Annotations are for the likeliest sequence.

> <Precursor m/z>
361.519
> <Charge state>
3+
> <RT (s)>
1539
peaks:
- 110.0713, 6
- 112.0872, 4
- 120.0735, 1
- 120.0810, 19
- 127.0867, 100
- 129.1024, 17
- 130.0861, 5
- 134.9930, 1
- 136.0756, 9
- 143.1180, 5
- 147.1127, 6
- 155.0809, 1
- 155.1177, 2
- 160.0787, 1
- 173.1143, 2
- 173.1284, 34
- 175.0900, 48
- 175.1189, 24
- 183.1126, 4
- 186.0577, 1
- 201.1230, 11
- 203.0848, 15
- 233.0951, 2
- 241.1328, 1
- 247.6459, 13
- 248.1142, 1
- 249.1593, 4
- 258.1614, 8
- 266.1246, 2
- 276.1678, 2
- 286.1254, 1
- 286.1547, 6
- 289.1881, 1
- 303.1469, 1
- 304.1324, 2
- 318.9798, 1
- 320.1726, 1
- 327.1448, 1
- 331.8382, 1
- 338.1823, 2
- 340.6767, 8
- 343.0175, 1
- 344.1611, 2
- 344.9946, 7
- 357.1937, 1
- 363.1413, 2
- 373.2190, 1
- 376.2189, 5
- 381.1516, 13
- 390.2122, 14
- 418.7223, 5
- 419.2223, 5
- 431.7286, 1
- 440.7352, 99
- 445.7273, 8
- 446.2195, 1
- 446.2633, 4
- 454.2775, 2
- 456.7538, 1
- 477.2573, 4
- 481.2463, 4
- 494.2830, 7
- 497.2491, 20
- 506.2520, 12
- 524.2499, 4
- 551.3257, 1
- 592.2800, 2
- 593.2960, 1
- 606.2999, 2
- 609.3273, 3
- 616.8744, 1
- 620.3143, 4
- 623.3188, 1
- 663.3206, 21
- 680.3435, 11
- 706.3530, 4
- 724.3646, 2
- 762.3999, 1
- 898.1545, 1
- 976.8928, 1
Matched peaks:
m/z 175.1189: y1
m/z 494.2830: y3
m/z 247.6459: y3 2+
m/z 680.3435: y5
m/z 340.6767: y5 2+
m/z 390.2122: y6 2+
m/z 440.7352: y7 2+
m/z 506.2520: y8 2+
m/z 203.0848: b2
m/z 304.1324: b3
m/z 477.2573: y3-NH3
m/z 606.2999: y4-NH3
m/z 663.3206: y5-NH3
m/z 431.7286: y7-H2O 2+
m/z 497.2491: y8-H2O 2+
m/z 286.1254: b3-H2O
m/z 175.0900: a2
m/z 173.1284: int TV-CO
m/z 183.1126: int TV-H2O
m/z 201.1230: int TV
m/z 233.0951: int MT
m/z 320.1726: int YR
m/z 112.0872: imm(R-NH3)
m/z 136.0756: imm(Y)
Match: AMTVGEYRR
Probability: 0.99
PTMs: none
Elemental formula: C45H75N15O14S
Explained intensity: 56%
Species: Homo sapiens
Observed mass: 1081.535 Da
Order taken from the database: G5-E6, Y7-R8

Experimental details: Organism of origin: Homo sapiens. Proteolysis: trypsin. Acquired with HCD fragmentation.